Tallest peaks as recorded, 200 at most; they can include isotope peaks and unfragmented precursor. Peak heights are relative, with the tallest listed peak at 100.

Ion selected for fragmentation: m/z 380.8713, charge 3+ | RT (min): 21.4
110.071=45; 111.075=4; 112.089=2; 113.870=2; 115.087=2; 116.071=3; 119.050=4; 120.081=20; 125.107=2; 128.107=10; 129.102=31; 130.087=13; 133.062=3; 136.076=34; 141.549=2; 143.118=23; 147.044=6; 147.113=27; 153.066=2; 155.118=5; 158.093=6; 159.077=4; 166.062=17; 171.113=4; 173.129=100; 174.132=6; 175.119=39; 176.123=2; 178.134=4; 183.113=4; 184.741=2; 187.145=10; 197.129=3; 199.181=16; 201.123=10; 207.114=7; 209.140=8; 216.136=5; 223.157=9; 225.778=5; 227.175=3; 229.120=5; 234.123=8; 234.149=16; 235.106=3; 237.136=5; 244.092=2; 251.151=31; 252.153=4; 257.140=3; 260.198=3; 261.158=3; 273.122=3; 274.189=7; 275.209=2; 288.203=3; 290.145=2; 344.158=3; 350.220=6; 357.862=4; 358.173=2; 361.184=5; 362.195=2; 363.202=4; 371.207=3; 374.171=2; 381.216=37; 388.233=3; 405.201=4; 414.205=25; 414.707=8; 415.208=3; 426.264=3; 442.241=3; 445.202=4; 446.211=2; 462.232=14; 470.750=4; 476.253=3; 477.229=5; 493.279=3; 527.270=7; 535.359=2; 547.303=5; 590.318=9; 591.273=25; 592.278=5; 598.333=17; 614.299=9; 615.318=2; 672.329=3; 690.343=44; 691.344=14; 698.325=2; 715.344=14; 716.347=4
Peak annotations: 110.07 Imm-H, 111.08 Imm-H isotope, 112.09 Imm-R-NH3, 158.09 y1-NH3, 173.13 a2, 174.13 a2 isotope, 175.12 y1, 176.12 y1 isotope, 183.11 b2-H2O, 199.18 internal IL-CO, 201.12 b2, 209.14 internal HV-CO, 223.16 internal LH-CO, 227.18 internal IL, 229.12 internal VE, 237.14 internal HV, 251.15 internal LH, 252.15 internal LH isotope, 273.12 y2-NH3, 290.15 y2, 344.16 y3-NH3, 350.22 internal LHV, 361.18 y3, 405.20 y7-H2O 2+, 414.21 y7 2+, 414.71 y7 2+ isotope, 415.21 y7 2+ 2nd isotope, 445.20 y4-NH3, 462.23 y4, 470.75 y8 2+, 591.27 y5, 592.28 y5 isotope, 672.33 y6-H2O, 690.34 y6, 691.34 y6 isotope
Match: SILHVETADR 99%
Intensity explained: 51% | Bonds covered: 8 of 9 | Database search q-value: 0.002 | Observed mass: 1139.592 Da | Stretches of unproven order: S1-I2

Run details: Cleavage enzyme: trypsin. Acquired with HCD fragmentation.